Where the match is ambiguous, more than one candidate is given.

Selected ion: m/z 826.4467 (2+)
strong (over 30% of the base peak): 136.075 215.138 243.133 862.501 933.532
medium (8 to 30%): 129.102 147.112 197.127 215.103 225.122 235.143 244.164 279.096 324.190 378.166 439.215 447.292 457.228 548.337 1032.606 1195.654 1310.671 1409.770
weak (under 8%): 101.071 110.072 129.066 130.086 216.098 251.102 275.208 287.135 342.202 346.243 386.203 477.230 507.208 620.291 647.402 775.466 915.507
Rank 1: EIVDYVASQVTTAKK, firm, 99%
Mass error: -2.4 ppm | Share of listed intensity explained: 91% | Cleavages seen: 13 of 14 | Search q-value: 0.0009 | Observed mass: 1650.879 Da
Interpreted peaks: 101.071 imm(Q), 129.102 y1-H2O, 130.086 y1-NH3, 136.075 imm(Y), 147.112 y1, 215.103 int(VD), 215.138 a2, 216.098 int(SQ), 225.122 b2-H2O, 243.133 b2, 251.102 int(DY-CO), 275.208 y2, 279.096 int(DY), 287.135 int(ASQ), 324.190 b3-H2O, 342.202 b3, 346.243 y3, 378.166 int(VDY), 386.203 int(VASQ), 439.215 b4-H2O, 447.292 y4, 457.228 b4, 477.230 int(VDYV), 548.337 y5, 620.291 b5, 647.402 y6, 775.466 y7, 862.501 y8, 933.532 y9, 1032.606 y10, 1195.654 y11, 1310.671 y12, 1409.770 y13

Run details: Proteins were subjected to digestion with trypsin. Acquisition details: instrument Q Exactive, fragmentation HCD.